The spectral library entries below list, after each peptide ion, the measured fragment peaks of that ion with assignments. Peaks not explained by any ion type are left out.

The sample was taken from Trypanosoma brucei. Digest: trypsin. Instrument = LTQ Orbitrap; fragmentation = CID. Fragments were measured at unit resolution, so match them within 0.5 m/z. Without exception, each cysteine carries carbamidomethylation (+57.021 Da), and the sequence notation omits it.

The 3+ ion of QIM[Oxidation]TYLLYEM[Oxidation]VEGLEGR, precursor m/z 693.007
232.10	27	y2+
361.28	54	y3+
453.97	20	y8++
474.37	21	y4+
518.21	11	y9++
531.27	96	y5+
590.89	11	y10-H2O++
600.05	13	y10++
653.20	14	b5+
656.40	13	y11++
659.82	15	b10++
759.38	21	y7+
766.34	23	b6+
767.34	10	b6+ 13C
773.89	29	b12++
802.30	23	b13++
859.05	100	b14++
879.42	50	b7+
880.45	21	b7+ 13C
906.43	9	y8+
923.53	63	b15++
952.00	23	b16++
1035.50	10	y9+
1042.49	30	b8+
1171.55	11	b9+
1318.65	21	b10+
ID confidence: confident, 99%

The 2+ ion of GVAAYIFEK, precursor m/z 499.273
157.15	6	b2+
228.18	6	b3+
276.09	5	y2+
299.03	12	b4+
421.32	35	y7++
423.32	10	y3+
462.30	10	b5+
490.24	29	parent-H2O++
536.34	22	y4+
575.26	6	b6+
682.37	4	y5-NH3+
699.38	75	y5+
700.39	12	y5+ 13C
770.38	29	y6+
771.57	11	y6+ 13C
823.43	12	y7-H2O+ or a8+
841.44	100	y7+
842.42	15	y7+ 13C
851.31	13	b8+
852.51	4	b8+ 13C
ID confidence: confident, 99%

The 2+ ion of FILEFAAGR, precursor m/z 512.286
232.11	5	y2+
233.19	24	a2+
243.08	5	b2-H2O+
261.10	23	b2+
303.31	10	y3+
374.36	21	b3+ or y4+
382.26	14	y7++
439.01	6	y8++
650.36	44	y6+
651.50	8	y6+ 13C
721.43	8	b6+
763.44	100	y7+
764.48	28	y7+ 13C
ID confidence: confident, 99%